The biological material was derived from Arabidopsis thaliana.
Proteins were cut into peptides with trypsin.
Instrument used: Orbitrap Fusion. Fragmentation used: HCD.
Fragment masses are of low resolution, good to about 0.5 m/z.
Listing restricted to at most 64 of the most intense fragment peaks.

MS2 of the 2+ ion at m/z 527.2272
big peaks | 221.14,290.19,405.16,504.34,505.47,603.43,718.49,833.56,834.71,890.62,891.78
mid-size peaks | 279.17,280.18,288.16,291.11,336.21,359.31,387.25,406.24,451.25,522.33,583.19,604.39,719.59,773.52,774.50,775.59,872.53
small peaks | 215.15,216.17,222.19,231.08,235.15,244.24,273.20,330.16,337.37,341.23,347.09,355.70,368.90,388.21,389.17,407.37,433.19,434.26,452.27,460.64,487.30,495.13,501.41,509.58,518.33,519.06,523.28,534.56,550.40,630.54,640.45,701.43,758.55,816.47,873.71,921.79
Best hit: YGDDVVDDR - high
Formula: C43H64N12O19; Precursor mass error: -1.2 ppm; Explained intensity: 75%; Bond coverage: 7 of 8; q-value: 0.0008; Neutral mass: 1052.440 Da; Termini: one end was not made by the enzyme
Peak labels: y2+ (290.19) | y3+ (405.16) | y4+ (504.34) | y5+ (603.43) | y6+ (718.49) | y7+ (833.56) | y8+ (890.62) | b2+ (221.14) | b3+ (336.21) | b4+ (451.25) | b5+ (550.40) | y2-NH3+ (273.20) | y3-H2O+ (387.25) | y4-NH3+ (487.30) | y6-NH3+ (701.43) | y7-NH3+ (816.47) | y8-H2O+ (872.53) | b4-H2O+ (433.19) | a5+ (522.33) | y3+ isotope (406.24) | b4+ isotope (452.27) | y5+ isotope (604.39) | y6+ isotope (719.59) | y7+ isotope (834.71) | y8-H2O+ isotope (873.71) | y8+ isotope (891.78)